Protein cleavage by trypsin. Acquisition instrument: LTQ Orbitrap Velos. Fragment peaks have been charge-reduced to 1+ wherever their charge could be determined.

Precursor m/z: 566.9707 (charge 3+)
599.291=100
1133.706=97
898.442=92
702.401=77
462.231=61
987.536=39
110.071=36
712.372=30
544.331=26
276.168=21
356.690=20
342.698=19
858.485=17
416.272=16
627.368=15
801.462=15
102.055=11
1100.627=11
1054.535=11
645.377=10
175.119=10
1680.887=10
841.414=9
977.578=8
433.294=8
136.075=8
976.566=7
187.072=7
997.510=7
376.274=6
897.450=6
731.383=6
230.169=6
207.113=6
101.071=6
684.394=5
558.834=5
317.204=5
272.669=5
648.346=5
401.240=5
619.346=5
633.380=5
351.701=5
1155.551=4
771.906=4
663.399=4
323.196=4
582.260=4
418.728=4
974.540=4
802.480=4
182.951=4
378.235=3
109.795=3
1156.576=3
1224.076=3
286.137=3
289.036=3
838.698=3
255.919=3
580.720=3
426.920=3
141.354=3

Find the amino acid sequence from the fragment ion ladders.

Given a precursor m/z of 566.9707 and a charge of 3+, the neutral mass equals 1697.890 Da.

From a start of water plus a proton (19.018), the y ions read from the C-terminal end:
y1 175.119: +156.101 = R
y2 276.168: +101.049 = T
y ion 462.231: +186.063 = tentatively W, or A + D, or E + G, order unknown
y ion 599.291: +137.060 = H
y ion 712.372: +113.081 = L/I
y ion 841.414: +129.042 = E
y ion 898.442: +57.028 = G
y ion 997.510: +99.068 = V
y ion 1054.535: +57.025 = G
Gap between the last y ion and the whole peptide (MH+): 644.36 = a stretch that the mass alone does not identify

b ladder, read from the N-terminal end, beginning with a proton (1.007):
b1 317.204: +316.197 = S with the terminal +229.16
b2 416.272: +99.068 = V
b3 544.331: +128.059 = Q
b4 645.377: +101.046 = T
b5 702.401: +57.024 = G
b6 801.462: +99.061 = V
b7 858.485: +57.023 = G
b8 987.536: +129.051 = E
b9 1100.627: +113.091 = L/I

Reading, N- to C-terminus: (tmt)-SVQTGVGELH[gap 186.063]TR (unresolved stretches are given as masses). Mass does not tell L from I, so L stands for either.

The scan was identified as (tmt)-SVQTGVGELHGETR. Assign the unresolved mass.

186.063: GE, 186.064 by calculation
The whole peptide comes to 1697.890 Da, against 1697.890 measured.

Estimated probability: 99%
Matched peaks: imm Q 101.071 | imm E 102.055 | imm H 110.071 | y(1) 175.119 | int GE 187.072 | cleaved tag 230.169 | y(2) 276.168 | b(1) 317.204 | y(6)²⁺ 356.690 | b(2) 416.272 | y(4) 462.231 | b(3) 544.331 | y(5)-NH3 582.260 | y(5) 599.291 | b(10)²⁺ 619.346 | b(4)-H2O 627.368 | b(4) 645.377 | b(5)-H2O 684.394 | b(5) 702.401 | y(6) 712.372 | b(6) 801.462 | y(7) 841.414 | b(7) 858.485 | y(8) 898.442 | b(8) 987.536 | y(9) 997.510 | y(10) 1054.535 | b(9) 1100.627